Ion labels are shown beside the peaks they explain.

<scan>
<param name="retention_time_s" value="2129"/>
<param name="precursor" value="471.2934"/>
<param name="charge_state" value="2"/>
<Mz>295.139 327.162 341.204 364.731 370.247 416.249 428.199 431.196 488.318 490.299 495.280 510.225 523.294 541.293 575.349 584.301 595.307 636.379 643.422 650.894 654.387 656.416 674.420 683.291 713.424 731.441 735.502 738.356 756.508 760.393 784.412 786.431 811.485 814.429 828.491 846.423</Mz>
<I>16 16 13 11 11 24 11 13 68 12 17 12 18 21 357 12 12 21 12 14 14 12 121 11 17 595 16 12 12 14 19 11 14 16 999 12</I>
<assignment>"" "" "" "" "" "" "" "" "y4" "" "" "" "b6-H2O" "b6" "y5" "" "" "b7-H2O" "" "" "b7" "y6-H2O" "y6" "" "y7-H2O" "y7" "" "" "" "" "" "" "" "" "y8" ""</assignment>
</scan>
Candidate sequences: {"IPGVSSIIR": "99%"}
Mods: none
Cleavages seen: 7 of 8
From protein: Dihydroorotate dehydrogenase (quinone) (pyrD, A5FHT2)
Protein positions: 32-40
Residues the ladder does not order: I8-R9

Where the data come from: Material from Flavobacterium johnsoniae was analysed. Digestion enzyme: trypsin. The instrument used was timsTOF Pro.